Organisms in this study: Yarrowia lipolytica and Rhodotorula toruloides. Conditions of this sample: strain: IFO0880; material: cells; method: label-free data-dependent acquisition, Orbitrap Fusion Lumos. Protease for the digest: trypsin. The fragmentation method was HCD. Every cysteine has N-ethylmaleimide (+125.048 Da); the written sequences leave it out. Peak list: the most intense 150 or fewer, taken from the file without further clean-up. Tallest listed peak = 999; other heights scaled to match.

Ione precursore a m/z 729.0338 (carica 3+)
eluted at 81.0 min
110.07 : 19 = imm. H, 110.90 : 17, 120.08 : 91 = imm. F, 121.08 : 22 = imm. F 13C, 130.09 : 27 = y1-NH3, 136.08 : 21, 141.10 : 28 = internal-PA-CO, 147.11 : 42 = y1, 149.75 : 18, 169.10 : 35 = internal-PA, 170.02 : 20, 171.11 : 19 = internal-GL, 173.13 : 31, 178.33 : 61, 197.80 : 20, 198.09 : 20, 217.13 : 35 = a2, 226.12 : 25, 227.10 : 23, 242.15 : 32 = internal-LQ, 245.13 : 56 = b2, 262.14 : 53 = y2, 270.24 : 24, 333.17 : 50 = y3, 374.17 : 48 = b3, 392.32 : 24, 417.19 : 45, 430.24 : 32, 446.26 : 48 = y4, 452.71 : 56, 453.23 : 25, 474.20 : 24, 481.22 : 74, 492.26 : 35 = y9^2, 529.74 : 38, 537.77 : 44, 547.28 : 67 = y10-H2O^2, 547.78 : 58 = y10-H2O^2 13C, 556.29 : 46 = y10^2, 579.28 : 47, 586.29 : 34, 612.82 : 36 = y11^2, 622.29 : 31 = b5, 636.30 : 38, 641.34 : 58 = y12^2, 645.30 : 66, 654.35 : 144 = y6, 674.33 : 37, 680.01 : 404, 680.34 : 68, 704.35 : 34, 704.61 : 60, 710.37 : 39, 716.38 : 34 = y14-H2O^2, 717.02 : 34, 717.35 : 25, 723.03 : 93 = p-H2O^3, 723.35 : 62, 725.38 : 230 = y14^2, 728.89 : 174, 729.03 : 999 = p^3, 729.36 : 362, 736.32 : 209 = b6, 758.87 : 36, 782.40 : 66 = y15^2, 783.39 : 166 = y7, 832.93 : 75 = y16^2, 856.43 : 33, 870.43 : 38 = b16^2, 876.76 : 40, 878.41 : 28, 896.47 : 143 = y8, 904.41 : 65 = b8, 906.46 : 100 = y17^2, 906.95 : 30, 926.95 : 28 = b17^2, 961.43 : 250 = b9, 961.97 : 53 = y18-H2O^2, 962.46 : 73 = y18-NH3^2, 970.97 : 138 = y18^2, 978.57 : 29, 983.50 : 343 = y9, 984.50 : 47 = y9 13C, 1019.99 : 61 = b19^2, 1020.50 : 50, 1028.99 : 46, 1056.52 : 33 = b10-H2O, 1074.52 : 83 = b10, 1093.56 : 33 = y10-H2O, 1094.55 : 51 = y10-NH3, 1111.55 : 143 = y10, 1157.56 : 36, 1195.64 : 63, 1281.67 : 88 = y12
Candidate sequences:
1) PFEFTNPAGLQSLEAHLADK (confidence 45%)
2) FPEFTNPAGLQSLEAHLADK (confidence 25%)
3) something else (confidence 30%)
The order of two neighbouring residues is in doubt.
Measured neutral mass: 2184.080 Da